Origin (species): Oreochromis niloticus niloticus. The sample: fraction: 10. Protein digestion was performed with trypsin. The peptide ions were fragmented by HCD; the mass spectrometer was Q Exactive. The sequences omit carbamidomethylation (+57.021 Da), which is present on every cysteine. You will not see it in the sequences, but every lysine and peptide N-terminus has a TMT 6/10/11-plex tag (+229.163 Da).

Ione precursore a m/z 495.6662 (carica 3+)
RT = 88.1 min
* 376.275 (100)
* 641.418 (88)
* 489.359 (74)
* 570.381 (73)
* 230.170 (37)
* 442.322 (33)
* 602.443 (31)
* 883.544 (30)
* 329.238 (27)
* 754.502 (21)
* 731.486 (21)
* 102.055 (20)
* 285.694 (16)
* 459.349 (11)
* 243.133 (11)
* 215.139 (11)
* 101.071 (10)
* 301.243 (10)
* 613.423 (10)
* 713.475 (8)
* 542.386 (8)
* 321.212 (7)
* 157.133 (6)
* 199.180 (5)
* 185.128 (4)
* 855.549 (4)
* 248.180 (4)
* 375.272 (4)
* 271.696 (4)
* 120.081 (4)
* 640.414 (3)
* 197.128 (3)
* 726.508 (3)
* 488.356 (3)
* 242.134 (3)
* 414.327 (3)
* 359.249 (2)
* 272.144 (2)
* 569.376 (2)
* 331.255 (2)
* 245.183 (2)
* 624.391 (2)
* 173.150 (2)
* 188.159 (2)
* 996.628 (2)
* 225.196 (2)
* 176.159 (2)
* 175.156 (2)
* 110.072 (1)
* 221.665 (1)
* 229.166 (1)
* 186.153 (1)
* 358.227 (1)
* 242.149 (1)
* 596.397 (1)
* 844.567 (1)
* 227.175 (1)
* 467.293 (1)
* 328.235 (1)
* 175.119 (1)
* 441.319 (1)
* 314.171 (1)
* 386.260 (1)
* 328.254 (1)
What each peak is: 376.275 -> y1 +K, 489.359 -> y2 +L, 245.183 -> y2++, 602.443 -> y3 +L, 731.486 -> y4 +E, 844.567 -> y5 +L, 329.238 -> b1 +V, 442.322 -> b2 +L, 570.381 -> b3 +Q, 641.418 -> b4 +A, 754.502 -> b5 +L, 883.544 -> b6 +E, 996.628 -> b7 +L, 359.249 -> y1-NH3, 713.475 -> y4-H2O, 624.391 -> b4-NH3, 301.243 -> a1, 414.327 -> a2, 542.386 -> a3, 613.423 -> a4, 726.508 -> a5, 855.549 -> a6, 157.133 -> AL-CO internal, 185.128 -> AL internal, 199.180 -> LL-CO internal, 215.139 -> LE-CO internal, 227.175 -> LL internal, 242.149 -> LQ internal, 243.133 -> LE internal, 314.171 -> ALE internal, 101.071 -> immonium Q, 102.055 -> immonium E, 230.170 -> tag ion
Call: VLQALELLK
Match confidence: 99%
Next best: n/a
Mods: only the fixed ones; Chemical formula: C64[13C]8H127N13[15N]2O17; Monoisotopic mass: 1483.9743 Da; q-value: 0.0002; Protein: Small ribosomal subunit protein eS19 (rps19, I3KGW5); Residues: 120-128; Measured neutral mass: 1483.977 Da; Order not fixed by the main ion series: none